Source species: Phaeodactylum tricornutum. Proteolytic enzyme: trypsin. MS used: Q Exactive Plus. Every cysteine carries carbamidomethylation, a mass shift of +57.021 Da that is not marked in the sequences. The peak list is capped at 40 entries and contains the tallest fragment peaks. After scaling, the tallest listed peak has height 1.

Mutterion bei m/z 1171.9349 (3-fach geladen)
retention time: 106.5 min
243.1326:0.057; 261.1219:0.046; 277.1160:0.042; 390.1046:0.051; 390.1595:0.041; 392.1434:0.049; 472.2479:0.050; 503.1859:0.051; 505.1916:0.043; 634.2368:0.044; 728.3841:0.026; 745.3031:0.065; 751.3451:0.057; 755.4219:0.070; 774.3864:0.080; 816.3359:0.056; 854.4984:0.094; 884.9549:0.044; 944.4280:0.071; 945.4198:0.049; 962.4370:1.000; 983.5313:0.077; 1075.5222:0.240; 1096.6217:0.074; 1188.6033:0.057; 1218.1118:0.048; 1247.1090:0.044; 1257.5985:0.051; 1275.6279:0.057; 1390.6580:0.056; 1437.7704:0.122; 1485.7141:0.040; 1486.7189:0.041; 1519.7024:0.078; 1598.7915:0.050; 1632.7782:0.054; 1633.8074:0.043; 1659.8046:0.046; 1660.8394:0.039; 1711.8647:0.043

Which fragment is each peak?
mz,ion
243.1326,IE internal
390.1046,CND internal
390.1595,NSTS internal
503.1859,ICND internal
751.3451,y7
755.4219,b7
854.4984,b8
884.9549,b16^2+
944.4280,y9-H2O
945.4198,y9-NH3
962.4370,y9
983.5313,b9
1075.5222,y10
1096.6217,b10
1188.6033,y11
1257.5985,y23-NH3^2+
1275.6279,y12
1390.6580,y13
1485.7141,b13
1486.7189,b13 isotope
1519.7024,y14
1598.7915,b14
1632.7782,y15
1711.8647,b15

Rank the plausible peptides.
AKIEAELVEICNDILGIIEDSLIPNSTSEEAK
Posterior probability: 0.99

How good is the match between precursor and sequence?
The error is +0.6 ppm, given a calculated m/z of 1171.9342.

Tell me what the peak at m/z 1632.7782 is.
The m/z 1632.7782 peak is y15, meaning the last 15 residues (IEDSLIPNSTSEEAK), charge 1+.

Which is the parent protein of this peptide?
14-3-3 domain-containing protein (PTTT1_LOCUS22223, A0A8J9X2B9), residues 82 to 113.